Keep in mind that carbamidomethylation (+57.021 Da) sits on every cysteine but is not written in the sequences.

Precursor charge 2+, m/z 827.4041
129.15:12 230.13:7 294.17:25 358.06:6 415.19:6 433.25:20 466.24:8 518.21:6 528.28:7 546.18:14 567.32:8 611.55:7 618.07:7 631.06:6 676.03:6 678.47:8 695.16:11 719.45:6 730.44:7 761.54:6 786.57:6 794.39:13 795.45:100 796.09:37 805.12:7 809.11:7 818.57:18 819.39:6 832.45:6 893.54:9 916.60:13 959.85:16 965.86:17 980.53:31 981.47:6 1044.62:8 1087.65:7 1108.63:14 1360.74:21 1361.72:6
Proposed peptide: TSDELKSVVQTGDM(ox)K
Estimated confidence: 0.99
Precursor error: +0.6 ppm | Explained intensity: 50% | Bonds covered: 10 of 14 | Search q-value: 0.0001 | Protein: DUF305 domain-containing protein (BK022_13360, A0A1S1P4R1) | Observed mass: 1652.794 Da
Ions assigned: 980.53 y9 | 294.17 y2 | 1360.74 b13 | 433.25 b4 | 818.57 prec-H2O(2+) | 546.18 b5 | 1108.63 y10 | 794.39 y7 | 129.15 y1-H2O | 695.16 y6 | 893.54 y8 | 567.32 y5 | 466.24 y4 | 1087.65 b10 | 528.28 b5-H2O | 611.55 y11(2+) | 676.03 y12(2+) | 518.21 a5 | 981.47 y9 13C | 1361.72 b13 13C | 761.54 b7 | 832.45 a8 | 415.19 b4-H2O

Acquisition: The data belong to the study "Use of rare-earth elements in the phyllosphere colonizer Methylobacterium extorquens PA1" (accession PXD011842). The sample was prepared from Methylorubrum extorquens PA1. The sample: strain: PA1; material: bacterial cells; setting: in planta (Arabidopsis thaliana phyllosphere). Digestion: trypsin. Spectra were recorded on Orbitrap Fusion using HCD fragmentation. Fragment tolerance: 0.5 m/z.